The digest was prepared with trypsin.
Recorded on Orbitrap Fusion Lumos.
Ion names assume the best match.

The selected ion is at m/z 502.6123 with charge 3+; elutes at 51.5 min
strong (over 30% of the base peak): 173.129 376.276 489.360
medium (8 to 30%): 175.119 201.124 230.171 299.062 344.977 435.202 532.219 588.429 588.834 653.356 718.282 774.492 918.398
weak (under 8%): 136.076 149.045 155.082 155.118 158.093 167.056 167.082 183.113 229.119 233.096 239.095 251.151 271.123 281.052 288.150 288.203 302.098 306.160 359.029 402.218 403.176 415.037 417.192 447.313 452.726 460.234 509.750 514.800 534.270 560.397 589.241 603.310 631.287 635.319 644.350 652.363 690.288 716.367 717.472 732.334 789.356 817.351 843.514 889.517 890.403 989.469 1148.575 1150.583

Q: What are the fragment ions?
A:
376.276,y1 +K[TMT6plex]
489.360,y2 +I
588.429,y3 +V
717.472,y4 +E
774.492,y5 +G
889.517,y6 +D
588.834,y8²⁺ +MR
653.356,y9²⁺ +E
201.124,b2 +TV
732.334,b6
789.356,b7 +G
918.398,b8 +E
514.800,y7-NH3²⁺
644.350,y9-H2O²⁺
183.113,b2-H2O
173.129,a2
890.403,a8
229.119,internal VE
288.150,internal MR
302.098,internal DGE
403.176,internal MRD
417.192,internal EMR
532.219,internal EMRD
230.171,intact tag

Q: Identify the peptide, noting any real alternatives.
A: TVEMRDGEVIK[TMT6plex] (99%)